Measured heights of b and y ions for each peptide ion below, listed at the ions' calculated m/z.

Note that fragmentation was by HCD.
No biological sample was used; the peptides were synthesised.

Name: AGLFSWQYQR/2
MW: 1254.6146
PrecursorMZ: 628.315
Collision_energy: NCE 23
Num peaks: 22
129.066 1 b2
175.119 11 y1
242.150 44 b3
303.178 11 y2
389.218 16 b4
390.693 3 y5++
434.209 1 y6++
466.241 27 y3
476.250 12 b5
507.743 37 y7++
564.285 18 y8++
592.796 6 y9++
594.299 32 y4
662.330 6 b6
780.379 47 y5
790.388 7 b7
867.411 100 y6
953.452 4 b8
1014.479 48 y7
1081.510 5 b9
1127.563 1 y8
1184.585 1 y9

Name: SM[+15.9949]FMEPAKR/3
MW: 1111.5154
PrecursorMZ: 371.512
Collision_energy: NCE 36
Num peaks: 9
175.119 70 y1
235.075 18 b2
236.156 28 y4++
303.214 26 y2
374.251 40 y3
382.143 10 b3
471.304 100 y4
600.346 25 y5
731.387 17 y6

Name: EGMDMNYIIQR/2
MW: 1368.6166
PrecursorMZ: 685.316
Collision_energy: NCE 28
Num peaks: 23
175.119 29 y1
187.071 24 b2
303.178 58 y2
318.112 7 b3
346.708 1 y5++
403.730 1 y6++
416.262 95 y3
433.139 15 b4
469.250 2 y7++
526.763 1 y8++
529.346 77 y4
564.179 5 b5
592.284 3 y9++
678.222 3 b6
692.409 76 y5
806.452 100 y6
841.286 4 b7
937.492 43 y7
954.370 2 b8
1052.519 58 y8
1067.454 1 b9
1183.560 7 y9
1240.581 4 y10

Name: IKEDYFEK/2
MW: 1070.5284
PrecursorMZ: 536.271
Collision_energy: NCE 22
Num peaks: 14
147.113 7 y1
242.186 31 b2
276.155 2 y2
371.229 5 b3
423.224 2 y3
479.729 56 y7++
486.256 8 b4
586.287 9 y4
649.319 1 b5
701.314 10 y5
796.388 2 b6
830.357 100 y6
925.430 9 b7
958.452 10 y7